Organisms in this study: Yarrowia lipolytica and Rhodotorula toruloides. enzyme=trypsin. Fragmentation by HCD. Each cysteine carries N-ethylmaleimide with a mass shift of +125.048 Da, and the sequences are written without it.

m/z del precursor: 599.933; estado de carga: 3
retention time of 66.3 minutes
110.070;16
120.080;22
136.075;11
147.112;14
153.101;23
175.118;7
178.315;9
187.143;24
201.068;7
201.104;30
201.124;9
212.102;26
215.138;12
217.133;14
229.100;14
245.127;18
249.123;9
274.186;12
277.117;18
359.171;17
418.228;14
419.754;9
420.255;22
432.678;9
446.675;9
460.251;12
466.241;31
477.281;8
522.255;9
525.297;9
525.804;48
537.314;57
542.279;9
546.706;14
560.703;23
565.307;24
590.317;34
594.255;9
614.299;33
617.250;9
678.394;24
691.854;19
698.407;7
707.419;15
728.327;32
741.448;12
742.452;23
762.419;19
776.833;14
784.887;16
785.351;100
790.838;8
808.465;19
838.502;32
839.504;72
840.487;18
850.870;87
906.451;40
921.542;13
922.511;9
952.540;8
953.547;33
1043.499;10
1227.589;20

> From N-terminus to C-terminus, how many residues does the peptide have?
Number of residues: 14.

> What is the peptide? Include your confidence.
PMNCPSHCLVFGSR (prob. 99%)

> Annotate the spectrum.
y_1 175.118, y_4 466.241, y_5 565.307, y_6 678.394, y_7 906.451, y_8 1043.499, y_8^2 522.255, y_10 1227.589, y_10^2 614.299, y_11^2 728.327, y_12^2 785.351, y_13^2 850.870, b_2 229.100, b_7^2 446.675, b_8^2 560.703, b_9^2 617.250, y_2-NH3 245.127, y_12-NH3^2 776.833, a_2 201.104, prec-NH3^3 594.255, H immonium 110.070, F immonium 120.080

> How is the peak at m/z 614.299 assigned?
The annotation at m/z 614.299 is y_10^2, which stands for the last 10 residues (PSHCLVFGSR), charge 2+.

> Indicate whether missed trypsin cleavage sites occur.
No missed cleavages.